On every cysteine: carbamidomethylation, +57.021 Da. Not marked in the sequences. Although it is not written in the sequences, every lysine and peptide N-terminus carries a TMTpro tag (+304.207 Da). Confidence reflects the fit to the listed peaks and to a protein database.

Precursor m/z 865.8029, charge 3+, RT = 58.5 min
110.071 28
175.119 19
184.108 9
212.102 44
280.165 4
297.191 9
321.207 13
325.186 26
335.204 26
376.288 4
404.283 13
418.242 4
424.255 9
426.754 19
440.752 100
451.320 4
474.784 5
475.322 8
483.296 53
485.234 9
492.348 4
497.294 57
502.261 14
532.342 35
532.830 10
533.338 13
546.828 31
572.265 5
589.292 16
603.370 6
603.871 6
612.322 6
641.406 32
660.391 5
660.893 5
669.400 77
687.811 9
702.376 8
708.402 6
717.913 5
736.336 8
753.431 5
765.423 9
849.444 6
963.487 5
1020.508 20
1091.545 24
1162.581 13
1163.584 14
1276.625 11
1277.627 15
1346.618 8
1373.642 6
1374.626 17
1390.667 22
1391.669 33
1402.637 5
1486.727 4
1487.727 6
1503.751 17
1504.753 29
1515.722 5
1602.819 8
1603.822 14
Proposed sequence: VAGHPNIVINNAAGNFISPTER, 0.99
Modifications: only the fixed ones
Formula: C108[13C]7H184N32[15N]2O34
Monoisotopic mass: 2594.3890 Da
Bonds covered: 18 of 21
Protein match: 2,4-dienoyl-CoA reductase [(3E)-enoyl-CoA-producing], mitochondrial (DECR1, Q16698)
Location: 134-155
Protein's organism: Homo sapiens
Fragment ions:
y1: 175.119
y4: 502.261
y5: 589.292
y6: 702.376
y7: 849.444
y8: 963.487
y9: 1020.508
y10: 1091.545
y11: 1162.581
y12: 1276.625
y13: 1390.667
y14: 1503.751
y15: 1602.819
b1: 404.283
b2: 475.322
b3: 532.342
b4: 669.400
b4 2+: 335.204
b6 2+: 440.752
b7 2+: 497.294
b8 2+: 546.828
b9 2+: 603.370
b10 2+: 660.391
y4-NH3: 485.234
y5-NH3: 572.265
y13-NH3: 1373.642
y14-NH3: 1486.727
b11-H2O 2+: 708.402
a1: 376.288
a4: 641.406
internal-PN-CO: 184.108
internal-PN: 212.102
internal-PNI: 325.186
internal-PNIV: 424.255
immonium H: 110.071
b9 2+ iso1: 603.871
b10 2+ iso1: 660.893
y11 iso1: 1163.584
y12 iso1: 1277.627
y13 iso1: 1391.669
y14-NH3 iso1: 1487.727
y14 iso1: 1504.753
y15 iso1: 1603.822

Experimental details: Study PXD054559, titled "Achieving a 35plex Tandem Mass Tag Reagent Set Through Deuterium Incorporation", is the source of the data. Taxon: Homo sapiens. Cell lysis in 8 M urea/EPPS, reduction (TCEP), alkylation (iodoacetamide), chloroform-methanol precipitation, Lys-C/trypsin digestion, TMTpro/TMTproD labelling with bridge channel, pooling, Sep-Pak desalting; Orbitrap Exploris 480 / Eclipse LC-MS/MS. The sample: material: cells. Proteins were cut into peptides with trypsin. Fragmented using HCD.